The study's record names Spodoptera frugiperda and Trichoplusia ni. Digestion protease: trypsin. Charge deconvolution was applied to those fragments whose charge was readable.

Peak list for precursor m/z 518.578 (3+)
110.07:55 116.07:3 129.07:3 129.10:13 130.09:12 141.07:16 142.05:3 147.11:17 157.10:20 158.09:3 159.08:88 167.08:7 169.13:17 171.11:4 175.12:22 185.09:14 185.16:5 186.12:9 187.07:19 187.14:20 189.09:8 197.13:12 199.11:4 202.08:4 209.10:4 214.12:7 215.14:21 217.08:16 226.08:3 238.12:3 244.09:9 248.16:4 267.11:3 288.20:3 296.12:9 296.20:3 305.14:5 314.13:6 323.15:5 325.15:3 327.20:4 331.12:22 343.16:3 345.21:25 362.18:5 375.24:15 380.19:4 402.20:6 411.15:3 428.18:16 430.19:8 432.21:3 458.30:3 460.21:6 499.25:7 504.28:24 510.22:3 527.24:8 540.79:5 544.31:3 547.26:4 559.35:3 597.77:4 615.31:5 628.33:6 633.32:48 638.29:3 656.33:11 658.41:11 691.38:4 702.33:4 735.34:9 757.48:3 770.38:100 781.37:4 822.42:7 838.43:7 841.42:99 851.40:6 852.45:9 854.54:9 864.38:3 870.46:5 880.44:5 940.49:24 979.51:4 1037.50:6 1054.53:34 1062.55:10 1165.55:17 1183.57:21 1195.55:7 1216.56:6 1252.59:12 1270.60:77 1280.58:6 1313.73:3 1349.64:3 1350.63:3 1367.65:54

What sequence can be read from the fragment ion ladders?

The precursor, m/z 518.578 with charge state 3+, has neutral mass 1552.712 Da.

y series, C-terminal end first, starting from the mass of water plus a proton (19.018):
y1 175.12: +156.10 = R
y2 288.20: +113.08 = L/I
y3 375.24: +87.04 = S
y4 504.28: +129.04 = E
y5 633.32: +129.04 = E
y6 770.38: +137.06 = H
y7 841.42: +71.04 = A
y8 940.49: +99.07 = V
y9 1054.53: +114.04 = N
y10 1183.57: +129.04 = E
y11 1270.60: +87.03 = S
y12 1367.65: +97.05 = P
From the final y ion to the full peptide (MH+): 186.07 = possibly W, or A + D, or E + G

That gives [186.07]PSENVAHEESLR; these steps do not settle the rest. Mass does not tell L from I, so L stands for either.

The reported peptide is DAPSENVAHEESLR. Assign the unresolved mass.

Gap 186.07 -> DA (186.064)
Peptide mass: 1552.712 Da (calculated).

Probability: 99%
Identified fragments: 175.12: y1, 288.20: y2, 375.24: y3, 504.28: y4, 633.32: y5, 770.38: y6, 841.42: y7, 940.49: y8, 1054.53: y9, 1183.57: y10, 1270.60: y11, 1367.65: y12, 187.07: b2, 158.09: y1-NH3, 615.31: y5-H2O, 1037.50: y9-NH3, 1165.55: y10-H2O, 1252.59: y11-H2O, 1349.64: y12-H2O, 1350.63: y12-NH3, 159.08: a2, 157.10: int PS-CO, 167.08: int PS-H2O, 171.11: int VA, 185.09: int PS, 186.12: int NV-CO, 189.09: int SE-CO, 209.10: int AH, 214.12: int NV, 217.08: int SE, 226.08: int EN-H2O, 244.09: int EN, 267.11: int HE, 296.12: int PSE-H2O, 314.13: int PSE, 325.15: int ENV-H2O, 331.12: int SEN, 343.16: int ENV, 428.18: int PSEN, 430.19: int SENV, 527.24: int PSENV, 110.07: immonium H